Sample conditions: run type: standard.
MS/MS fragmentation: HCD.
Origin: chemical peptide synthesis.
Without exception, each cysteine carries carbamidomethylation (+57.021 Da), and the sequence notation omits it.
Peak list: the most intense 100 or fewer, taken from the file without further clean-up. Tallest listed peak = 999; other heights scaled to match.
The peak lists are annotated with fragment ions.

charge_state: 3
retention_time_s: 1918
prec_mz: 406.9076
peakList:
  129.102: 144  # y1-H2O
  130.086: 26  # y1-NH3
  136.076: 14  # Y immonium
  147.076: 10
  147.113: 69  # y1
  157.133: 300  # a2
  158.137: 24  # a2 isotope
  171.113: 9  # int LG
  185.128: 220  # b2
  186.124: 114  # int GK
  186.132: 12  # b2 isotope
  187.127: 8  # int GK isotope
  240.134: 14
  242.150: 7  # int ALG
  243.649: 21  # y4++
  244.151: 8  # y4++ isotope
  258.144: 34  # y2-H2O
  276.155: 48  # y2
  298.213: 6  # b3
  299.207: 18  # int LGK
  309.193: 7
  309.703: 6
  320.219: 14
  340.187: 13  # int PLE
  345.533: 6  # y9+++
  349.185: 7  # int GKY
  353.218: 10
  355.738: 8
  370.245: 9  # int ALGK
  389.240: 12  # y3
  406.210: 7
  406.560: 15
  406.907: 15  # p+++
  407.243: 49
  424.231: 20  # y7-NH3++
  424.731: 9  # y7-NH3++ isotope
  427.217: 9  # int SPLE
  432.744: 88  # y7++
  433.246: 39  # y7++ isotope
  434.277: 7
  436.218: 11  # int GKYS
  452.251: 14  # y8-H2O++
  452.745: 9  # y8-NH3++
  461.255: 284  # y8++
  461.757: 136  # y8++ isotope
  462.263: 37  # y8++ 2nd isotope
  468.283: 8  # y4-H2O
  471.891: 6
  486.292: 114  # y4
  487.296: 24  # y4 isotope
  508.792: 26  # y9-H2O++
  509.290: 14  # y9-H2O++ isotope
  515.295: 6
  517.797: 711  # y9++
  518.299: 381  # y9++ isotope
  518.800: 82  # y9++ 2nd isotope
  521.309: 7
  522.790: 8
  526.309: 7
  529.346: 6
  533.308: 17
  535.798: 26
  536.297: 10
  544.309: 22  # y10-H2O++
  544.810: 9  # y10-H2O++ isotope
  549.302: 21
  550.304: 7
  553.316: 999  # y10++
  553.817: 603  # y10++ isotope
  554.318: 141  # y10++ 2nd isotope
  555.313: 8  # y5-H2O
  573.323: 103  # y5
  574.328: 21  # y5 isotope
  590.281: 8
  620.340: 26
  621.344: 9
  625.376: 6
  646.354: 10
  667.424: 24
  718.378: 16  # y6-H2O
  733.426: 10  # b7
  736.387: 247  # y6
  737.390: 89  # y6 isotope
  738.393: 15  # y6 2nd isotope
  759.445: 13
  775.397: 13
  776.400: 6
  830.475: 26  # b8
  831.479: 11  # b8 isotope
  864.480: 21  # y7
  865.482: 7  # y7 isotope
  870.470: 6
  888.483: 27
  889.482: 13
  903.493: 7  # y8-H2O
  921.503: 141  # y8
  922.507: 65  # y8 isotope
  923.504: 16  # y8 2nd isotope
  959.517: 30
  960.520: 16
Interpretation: IALGKYSPLEK
Probability: 0.99
Could also be: n/a
Modifications: none | Molecular formula: C57H95N13O16 | Calculated mass: 1217.7020 Da | Error: -0.8 ppm | Share of listed intensity explained: 92% | Bonds covered: 10 of 10 | Precursor neutral mass: 1217.701 Da | Order not shown by the fragments: none